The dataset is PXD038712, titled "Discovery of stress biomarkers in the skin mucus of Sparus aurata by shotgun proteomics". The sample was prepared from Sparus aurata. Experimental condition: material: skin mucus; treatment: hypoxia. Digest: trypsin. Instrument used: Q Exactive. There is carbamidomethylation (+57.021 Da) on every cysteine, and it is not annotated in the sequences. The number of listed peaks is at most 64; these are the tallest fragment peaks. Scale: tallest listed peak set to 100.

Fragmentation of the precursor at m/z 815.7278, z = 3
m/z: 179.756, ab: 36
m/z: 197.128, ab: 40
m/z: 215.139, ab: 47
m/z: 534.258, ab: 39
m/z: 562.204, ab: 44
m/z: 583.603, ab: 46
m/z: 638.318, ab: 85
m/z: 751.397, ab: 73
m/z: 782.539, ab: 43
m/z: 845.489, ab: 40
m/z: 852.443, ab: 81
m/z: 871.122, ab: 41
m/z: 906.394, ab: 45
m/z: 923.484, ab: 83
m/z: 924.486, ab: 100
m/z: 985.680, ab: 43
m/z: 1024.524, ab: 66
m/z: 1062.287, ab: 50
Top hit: LTSEDETFLAENATATLSQFEK 90%
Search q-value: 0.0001; Protein match: Leucine zipper and CTNNBIP1 domain containing (LZIC, A0A671UQC6); Species: Sparus aurata; Neutral mass: 2444.162 Da
Identified fragments:
mz,ion
197.128,b2-H2O
215.139,b2
534.258,y4-NH3
638.318,y5
751.397,y6
852.443,y7
923.484,y8
1024.524,y9